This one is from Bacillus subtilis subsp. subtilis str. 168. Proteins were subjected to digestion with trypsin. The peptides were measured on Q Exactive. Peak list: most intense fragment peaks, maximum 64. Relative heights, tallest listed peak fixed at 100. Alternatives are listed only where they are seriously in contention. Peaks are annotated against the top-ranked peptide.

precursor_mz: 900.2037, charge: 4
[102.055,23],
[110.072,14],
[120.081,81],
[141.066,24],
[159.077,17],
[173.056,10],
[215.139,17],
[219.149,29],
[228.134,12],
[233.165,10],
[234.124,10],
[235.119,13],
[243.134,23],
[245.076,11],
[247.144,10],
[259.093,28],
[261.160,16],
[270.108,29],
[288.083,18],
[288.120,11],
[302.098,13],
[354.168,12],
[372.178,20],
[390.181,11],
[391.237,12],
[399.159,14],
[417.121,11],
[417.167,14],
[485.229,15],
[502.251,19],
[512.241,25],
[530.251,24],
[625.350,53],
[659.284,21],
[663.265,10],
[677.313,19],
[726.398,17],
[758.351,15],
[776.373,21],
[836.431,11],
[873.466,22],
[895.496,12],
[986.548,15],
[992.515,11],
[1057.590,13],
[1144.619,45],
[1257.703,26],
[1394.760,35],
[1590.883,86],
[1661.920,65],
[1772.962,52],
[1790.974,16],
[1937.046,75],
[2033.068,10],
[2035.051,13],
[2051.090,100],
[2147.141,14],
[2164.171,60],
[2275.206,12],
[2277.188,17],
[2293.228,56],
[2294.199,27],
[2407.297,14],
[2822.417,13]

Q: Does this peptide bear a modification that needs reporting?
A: No reportable modification.

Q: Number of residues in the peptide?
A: 32 residues long.

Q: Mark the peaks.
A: 391.237 -> y3 | 625.350 -> y5 | 726.398 -> y6 | 873.466 -> y7 | 986.548 -> y8 | 1057.590 -> y9 | 1144.619 -> y10 | 1257.703 -> y11 | 1394.760 -> y12 | 1590.883 -> y14 | 1661.920 -> y15 | 895.496 -> y16++ | 1937.046 -> y17 | 2051.090 -> y18 | 2164.171 -> y19 | 2293.228 -> y20 | 2822.417 -> y25 | 159.077 -> b2 | 288.120 -> b3 | 417.167 -> b4 | 530.251 -> b5 | 677.313 -> b6 | 1772.962 -> y16-NH3 | 2033.068 -> y18-H2O | 2147.141 -> y19-NH3 | 2275.206 -> y20-H2O | 141.066 -> b2-H2O | 270.108 -> b3-H2O | 502.251 -> a5 | 173.056 -> int. DG | 215.139 -> int. EL-CO | 219.149 -> int. FV-CO | 228.134 -> int. LN | 233.165 -> int. LF-CO | 235.119 -> int. PH | 243.134 -> int. EL | 245.076 -> int. DE | 247.144 -> int. FV | 259.093 -> int. EE | 261.160 -> int. LF | 288.083 -> int. DGD | 302.098 -> int. GDE | 354.168 -> int. EEL-H2O | 372.178 -> int. EEL | 102.055 -> imm E | 110.072 -> imm H | 120.081 -> imm F

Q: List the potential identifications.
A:
  GTEELFVDGDEIELNFQAPVHLSALFTPHLMK | very strong

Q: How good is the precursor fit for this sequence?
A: Calculated m/z 900.2038 implies an error of -0.1 ppm.

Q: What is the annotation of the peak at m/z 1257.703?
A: m/z 1257.703, ion y11, the last 11 residues (LSALFTPHLMK), charge 1+.

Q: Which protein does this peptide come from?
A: Uncharacterized oxidoreductase DltE (dltE, P39577), residues 97 to 128.